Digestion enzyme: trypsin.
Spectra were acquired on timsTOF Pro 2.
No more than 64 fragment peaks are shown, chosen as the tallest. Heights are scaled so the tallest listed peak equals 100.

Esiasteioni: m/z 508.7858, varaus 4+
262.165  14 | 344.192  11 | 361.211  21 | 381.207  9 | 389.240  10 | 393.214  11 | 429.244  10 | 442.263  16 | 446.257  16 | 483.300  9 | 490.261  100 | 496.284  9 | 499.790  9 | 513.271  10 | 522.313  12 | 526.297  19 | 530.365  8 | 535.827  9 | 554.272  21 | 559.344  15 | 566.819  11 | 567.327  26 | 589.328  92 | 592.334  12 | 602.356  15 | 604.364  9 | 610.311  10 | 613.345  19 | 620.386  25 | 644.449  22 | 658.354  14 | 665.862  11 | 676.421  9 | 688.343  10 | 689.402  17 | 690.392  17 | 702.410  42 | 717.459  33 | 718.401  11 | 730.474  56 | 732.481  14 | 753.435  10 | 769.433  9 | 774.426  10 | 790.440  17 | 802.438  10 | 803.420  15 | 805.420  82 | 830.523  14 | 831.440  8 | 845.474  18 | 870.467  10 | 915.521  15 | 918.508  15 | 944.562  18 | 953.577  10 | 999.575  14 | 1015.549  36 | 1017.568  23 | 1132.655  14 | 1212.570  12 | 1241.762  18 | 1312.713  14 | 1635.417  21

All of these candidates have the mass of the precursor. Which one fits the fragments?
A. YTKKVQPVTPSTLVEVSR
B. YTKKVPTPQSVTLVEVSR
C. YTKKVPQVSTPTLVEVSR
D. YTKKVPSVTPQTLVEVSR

It's C: YTKKVPQVSTPTLVEVSR.

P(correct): 99%
Ions assigned: 344.19 (y3-17) | 393.21 (b3) | 490.26 (y4) | 566.82 (b10^2+) | 589.33 (y5) | 602.36 (b5-18) | 620.39 (b5) | 658.35 (y12^2+) | 665.86 (b12^2+) | 702.41 (y6) | 845.47 (b7) | 944.56 (b8) | 1132.66 (b10) | 1312.71 (b12-18)